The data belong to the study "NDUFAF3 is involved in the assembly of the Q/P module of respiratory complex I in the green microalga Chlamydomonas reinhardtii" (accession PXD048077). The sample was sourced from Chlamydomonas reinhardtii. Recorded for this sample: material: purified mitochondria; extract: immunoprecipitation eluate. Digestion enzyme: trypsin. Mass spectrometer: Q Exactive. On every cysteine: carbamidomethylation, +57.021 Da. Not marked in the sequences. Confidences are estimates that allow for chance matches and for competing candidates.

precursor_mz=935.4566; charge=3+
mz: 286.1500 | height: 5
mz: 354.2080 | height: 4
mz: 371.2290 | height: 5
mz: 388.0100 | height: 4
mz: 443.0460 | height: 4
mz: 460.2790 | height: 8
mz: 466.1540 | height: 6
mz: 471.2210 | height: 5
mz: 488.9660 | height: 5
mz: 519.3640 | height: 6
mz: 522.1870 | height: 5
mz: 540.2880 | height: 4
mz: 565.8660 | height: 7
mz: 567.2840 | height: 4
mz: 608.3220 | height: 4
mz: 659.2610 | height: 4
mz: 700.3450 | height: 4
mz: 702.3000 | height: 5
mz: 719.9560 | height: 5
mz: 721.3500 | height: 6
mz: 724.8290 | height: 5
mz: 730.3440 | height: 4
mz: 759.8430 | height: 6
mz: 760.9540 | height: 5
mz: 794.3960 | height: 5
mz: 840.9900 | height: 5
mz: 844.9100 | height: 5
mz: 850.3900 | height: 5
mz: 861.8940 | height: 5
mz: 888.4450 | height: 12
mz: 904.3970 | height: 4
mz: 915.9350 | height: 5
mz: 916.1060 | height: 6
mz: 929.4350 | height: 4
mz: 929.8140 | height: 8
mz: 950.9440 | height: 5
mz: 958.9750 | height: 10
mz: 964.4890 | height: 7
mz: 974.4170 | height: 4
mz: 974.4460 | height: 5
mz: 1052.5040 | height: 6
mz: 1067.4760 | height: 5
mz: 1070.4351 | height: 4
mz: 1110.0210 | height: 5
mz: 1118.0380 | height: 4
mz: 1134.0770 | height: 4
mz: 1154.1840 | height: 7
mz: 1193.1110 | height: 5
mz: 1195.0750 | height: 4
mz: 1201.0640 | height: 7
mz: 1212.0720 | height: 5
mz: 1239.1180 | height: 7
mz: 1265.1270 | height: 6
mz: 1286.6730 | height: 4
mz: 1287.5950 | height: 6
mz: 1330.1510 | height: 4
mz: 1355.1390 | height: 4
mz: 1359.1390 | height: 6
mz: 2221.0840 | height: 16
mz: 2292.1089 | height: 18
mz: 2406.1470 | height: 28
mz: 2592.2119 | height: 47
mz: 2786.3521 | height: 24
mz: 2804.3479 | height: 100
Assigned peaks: {"2592.21": "y24", "2406.15": "y22", "2292.11": "y21", "2221.08": "y20", "888.45": "y8", "958.98": "b18^2", "460.28": "y4", "759.84": "b14^2", "1287.60": "y24-H2O^2", "1265.13": "b24^2", "721.35": "y14-NH3^2", "371.23": "y3-H2O", "522.19": "internal DYNE", "844.91": "b16^2", "567.28": "b6-NH3", "1286.67": "y12", "608.32": "y11^2", "1195.08": "y22-NH3^2"}
Sequence: VLDANADYNEIKGDAVDLDANQAIEK [90%]
Calculated monoisotopic mass: 2803.3512 Da | Cleavages seen: 10 of 25 | Precursor neutral mass: 2803.348 Da